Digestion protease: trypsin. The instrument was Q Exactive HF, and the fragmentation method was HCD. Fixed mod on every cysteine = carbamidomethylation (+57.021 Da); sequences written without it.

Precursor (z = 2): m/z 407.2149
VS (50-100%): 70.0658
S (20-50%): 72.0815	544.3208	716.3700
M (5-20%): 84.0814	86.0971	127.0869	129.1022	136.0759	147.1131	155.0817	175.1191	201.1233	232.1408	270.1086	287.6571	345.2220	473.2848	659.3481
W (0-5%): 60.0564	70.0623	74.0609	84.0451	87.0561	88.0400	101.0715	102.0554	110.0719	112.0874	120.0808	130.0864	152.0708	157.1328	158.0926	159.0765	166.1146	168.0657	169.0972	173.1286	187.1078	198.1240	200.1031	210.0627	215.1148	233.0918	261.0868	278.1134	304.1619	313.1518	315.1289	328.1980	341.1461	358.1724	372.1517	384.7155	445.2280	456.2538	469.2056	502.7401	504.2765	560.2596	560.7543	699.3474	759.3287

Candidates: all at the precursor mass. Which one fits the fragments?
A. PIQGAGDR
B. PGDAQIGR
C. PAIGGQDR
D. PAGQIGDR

Choose B, PGDAQIGR. b and y ions matched in the spectrum: 2 for A, 11 for B, 3 for C and 3 for D.

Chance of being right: 99%
Fragment annotation: 70.07 is Imm-P | 84.05 is Imm-Q-NH3 | 86.10 is Imm-L/I | 88.04 is Imm-D | 101.07 is Imm-Q | 112.09 is Imm-R-NH3 | 127.09 is a2 | 155.08 is b2 | 158.09 is y1-NH3 | 175.12 is y1 | 200.10 is int AQ | 215.11 is y2-NH3 | 232.14 is y2 | 270.11 is b3 | 313.15 is a4 | 315.13 is int DAQ | 328.20 is y3-NH3 | 341.15 is b4 | 345.22 is y3 | 372.15 is int GDAQ | 456.25 is y4-NH3 | 469.21 is b5 | 473.28 is y4 | 544.32 is y5 | 659.35 is y6 | 699.35 is y7-NH3 | 716.37 is y7